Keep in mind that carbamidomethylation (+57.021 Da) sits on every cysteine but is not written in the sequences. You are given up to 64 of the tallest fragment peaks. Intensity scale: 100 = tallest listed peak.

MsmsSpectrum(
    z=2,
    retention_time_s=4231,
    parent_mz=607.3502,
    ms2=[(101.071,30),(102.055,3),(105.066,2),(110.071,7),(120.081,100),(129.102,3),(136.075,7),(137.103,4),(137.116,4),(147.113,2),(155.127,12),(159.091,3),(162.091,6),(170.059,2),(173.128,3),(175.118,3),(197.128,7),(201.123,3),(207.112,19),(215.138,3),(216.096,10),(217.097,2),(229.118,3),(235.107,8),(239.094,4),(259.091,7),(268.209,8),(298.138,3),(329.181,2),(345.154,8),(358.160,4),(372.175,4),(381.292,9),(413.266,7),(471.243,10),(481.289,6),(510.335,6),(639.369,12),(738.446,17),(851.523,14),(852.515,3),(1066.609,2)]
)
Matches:
1. FSQLVEELLK(+8) (0.99)
Mass error: +1.1 ppm | Intensity explained: 82% | Bond coverage: 9 of 9 | Organism: Homo sapiens | Order taken from the database: none
Fragment matches: immonium Q = 101.071, immonium E = 102.055, immonium F = 120.081, y1-H2O+ = 137.116, y1+ = 155.127, VE-CO internal = 201.123, a2+ = 207.112, SQ internal = 216.096, b2-H2O+ = 217.097, VE internal = 229.118, b2+ = 235.107, EE internal = 259.091, y2+ = 268.209, SQL internal = 329.181, b3-H2O+ = 345.154, VEE internal = 358.160, EEL internal = 372.175, y3+ = 381.292, LVEE internal = 471.243, y8-H2O++ = 481.289, y4+ = 510.335, y5+ = 639.369, y6+ = 738.446, y7+ = 851.523, y9+ = 1066.609

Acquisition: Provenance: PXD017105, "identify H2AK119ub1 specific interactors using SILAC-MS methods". The sample is from Homo sapiens. Sample conditions: strain: HEK293T; material: nuclear extract pull-down; extract: mononucleosome pull-down, in-gel digest; bait: H2AK119ub1 mononucleosome and unmodified H2A mononucleosome mixed. The sample was digested using trypsin. Note that the data were acquired on Q Exactive with HCD fragmentation.